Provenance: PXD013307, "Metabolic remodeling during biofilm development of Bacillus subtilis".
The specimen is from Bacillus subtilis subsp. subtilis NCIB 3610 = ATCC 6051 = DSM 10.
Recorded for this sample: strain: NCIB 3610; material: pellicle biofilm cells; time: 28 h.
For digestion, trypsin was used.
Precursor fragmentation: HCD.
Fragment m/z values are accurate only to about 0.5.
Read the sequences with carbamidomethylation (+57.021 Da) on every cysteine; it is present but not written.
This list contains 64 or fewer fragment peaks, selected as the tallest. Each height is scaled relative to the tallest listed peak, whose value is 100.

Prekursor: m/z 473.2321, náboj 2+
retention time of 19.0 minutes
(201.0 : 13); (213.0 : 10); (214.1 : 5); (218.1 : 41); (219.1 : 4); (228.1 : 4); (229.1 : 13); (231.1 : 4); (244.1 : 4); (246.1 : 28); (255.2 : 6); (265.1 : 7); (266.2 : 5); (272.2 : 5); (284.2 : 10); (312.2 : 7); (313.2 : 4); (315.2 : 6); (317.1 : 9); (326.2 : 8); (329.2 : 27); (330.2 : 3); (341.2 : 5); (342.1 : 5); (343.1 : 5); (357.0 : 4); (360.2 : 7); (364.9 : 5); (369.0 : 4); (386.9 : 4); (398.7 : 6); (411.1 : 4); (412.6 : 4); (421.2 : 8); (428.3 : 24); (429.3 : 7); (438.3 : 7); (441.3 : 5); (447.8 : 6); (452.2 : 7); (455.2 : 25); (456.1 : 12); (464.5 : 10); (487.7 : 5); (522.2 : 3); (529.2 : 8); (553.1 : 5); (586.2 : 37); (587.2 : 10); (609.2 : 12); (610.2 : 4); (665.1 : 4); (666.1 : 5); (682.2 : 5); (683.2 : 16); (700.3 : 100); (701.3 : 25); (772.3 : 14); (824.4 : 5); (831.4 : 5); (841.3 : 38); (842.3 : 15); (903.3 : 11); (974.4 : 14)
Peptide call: NMNGTVGPR [firm, 99%]
Modified residues: none
Molecular formula: C37H64N14O13S
Calculated mass: 944.4498 Da
Explained intensity: 53%
Cleavages seen: 7 of 8
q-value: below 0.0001
Protein: Putative pre-16S rRNA nuclease (yrrK, O34634)
Location: 64-72
Species: Bacillus subtilis
Order not shown by the fragments: P8-R9
Peak identities: a2+ 218.1, b2-H2O+ 228.1, b2-NH3+ 229.1, b2+ 246.1, y5++ 265.1, y2+ 272.2, y3-NH3+ 312.2, y3+ 329.2, b3+ 360.2, y4-NH3+ 411.1, y4+ 428.3, y4+ iso1 429.3, prec-H2O++ 464.5, y5+ 529.2, y6+ 586.2, y6+ iso1 587.2, y7-NH3+ 683.2, y7+ 700.3, y7+ iso1 701.3, y8+ 831.4